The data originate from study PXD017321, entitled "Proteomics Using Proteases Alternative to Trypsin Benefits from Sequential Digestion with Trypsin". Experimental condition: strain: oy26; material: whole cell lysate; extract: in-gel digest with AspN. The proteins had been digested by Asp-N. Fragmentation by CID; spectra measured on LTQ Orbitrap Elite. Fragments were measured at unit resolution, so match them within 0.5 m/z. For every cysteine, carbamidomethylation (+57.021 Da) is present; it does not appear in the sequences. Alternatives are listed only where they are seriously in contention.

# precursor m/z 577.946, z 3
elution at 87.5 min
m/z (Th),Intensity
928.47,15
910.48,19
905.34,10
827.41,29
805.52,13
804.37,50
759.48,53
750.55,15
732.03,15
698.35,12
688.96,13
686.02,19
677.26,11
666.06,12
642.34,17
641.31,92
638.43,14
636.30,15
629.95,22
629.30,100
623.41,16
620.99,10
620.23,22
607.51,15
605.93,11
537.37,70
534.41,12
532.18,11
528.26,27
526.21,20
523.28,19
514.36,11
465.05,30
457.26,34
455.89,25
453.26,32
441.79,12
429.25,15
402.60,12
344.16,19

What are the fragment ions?
y4 526.21; y6 804.37; y7 905.34; y7^2+ 453.26; y11^2+ 638.43; b3 344.16; b4 457.26; b7 698.35; b8 827.41; b9 928.47; b9^2+ 465.05; y11-H2O^2+ 629.30; y13-H2O^2+ 759.48; b9-H2O 910.48; b9-H2O^2+ 455.89; a4 429.25; b10-H2O^2+ or y9-H2O^2+ 537.37; y5 or b6 641.31; y6 iso1 805.52

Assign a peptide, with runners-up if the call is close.
PVFLPSGETYDQEHL
P(correct): 0.99

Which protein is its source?
Phospho-2-dehydro-3-deoxyheptonate aldolase, tyrosine-inhibited (aro4, Q9UT09), residues 3 to 17.